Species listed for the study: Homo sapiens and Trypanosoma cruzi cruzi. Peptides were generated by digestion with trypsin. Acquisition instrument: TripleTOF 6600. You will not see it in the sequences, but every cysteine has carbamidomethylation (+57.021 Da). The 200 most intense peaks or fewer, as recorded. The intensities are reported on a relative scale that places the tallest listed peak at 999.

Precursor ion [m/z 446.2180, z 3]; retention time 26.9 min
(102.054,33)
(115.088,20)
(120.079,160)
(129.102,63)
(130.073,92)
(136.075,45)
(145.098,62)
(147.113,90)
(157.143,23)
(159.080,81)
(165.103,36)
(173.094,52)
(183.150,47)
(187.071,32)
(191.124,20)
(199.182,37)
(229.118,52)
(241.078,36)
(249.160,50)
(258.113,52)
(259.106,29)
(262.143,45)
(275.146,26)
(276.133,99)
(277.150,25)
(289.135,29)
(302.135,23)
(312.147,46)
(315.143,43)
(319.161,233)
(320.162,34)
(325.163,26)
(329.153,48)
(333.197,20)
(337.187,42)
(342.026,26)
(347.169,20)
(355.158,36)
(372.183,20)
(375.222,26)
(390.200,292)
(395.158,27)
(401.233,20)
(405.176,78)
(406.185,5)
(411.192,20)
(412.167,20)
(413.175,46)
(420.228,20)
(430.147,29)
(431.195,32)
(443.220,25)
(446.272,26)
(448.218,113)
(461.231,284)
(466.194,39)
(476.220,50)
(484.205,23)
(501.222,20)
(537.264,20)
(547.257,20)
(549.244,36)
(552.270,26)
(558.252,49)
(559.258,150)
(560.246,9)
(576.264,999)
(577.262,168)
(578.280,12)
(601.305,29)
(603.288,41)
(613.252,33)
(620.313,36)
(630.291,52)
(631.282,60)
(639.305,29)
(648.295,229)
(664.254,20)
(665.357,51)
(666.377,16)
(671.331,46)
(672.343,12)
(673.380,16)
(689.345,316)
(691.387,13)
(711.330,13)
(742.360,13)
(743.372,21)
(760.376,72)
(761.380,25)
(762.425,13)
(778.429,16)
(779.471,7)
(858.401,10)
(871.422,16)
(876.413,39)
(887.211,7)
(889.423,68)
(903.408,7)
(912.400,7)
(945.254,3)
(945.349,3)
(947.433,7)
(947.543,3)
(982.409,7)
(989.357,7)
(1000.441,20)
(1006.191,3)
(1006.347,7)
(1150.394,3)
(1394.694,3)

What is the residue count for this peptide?
It has 13 residues.

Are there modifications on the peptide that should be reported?
No, none to report.

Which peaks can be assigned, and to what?
576.264 [y6], 689.345 [y7], 390.200 [y4], 461.231 [y5], 319.161 [y3], 648.295 [b6], 577.262 [y6 13C], 120.079 [immonium F], 559.258 [b5-H2O], 448.218 [b4], 276.133 [int(FQ)], 147.113 [y1], 405.176 [int(FQE)], 760.376 [y8], 889.423 [y9], 129.102 [y1-H2O], 145.098 [a2], 631.282 [b6-NH3], 630.291 [b6-H2O], 173.094 [b2], 229.118 [int(LD)], 558.252 [y6-H2O], 671.331 [y7-H2O], 262.143 [y2], 876.413 [b8], 320.162 [y3 13C], 102.054 [immonium E], 431.195 [b4-NH3], 187.071 [int(DA)], 761.380 [y8 13C], 443.220 [y5-H2O], 302.135 [y3-NH3], 743.372 [b7-H2O], 347.169 [int(AFQ)], 372.183 [y4-H2O], 1000.441 [y10-NH3], 871.422 [y9-H2O], 742.360 [y8-H2O], 858.401 [b8-H2O], 947.433 [b9]

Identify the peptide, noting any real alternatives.
TAFQEALDAAGDK
P(correct): 0.99

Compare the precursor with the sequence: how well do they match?
The theoretical value, m/z 446.2175, yields a relative error of +1.1 ppm.

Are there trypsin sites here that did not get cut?
No site was missed.

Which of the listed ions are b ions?
b2, b4, b6, b8 and b9.

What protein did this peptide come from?
Thioredoxin (TXN, P10599, Homo sapiens), residues 9 to 21.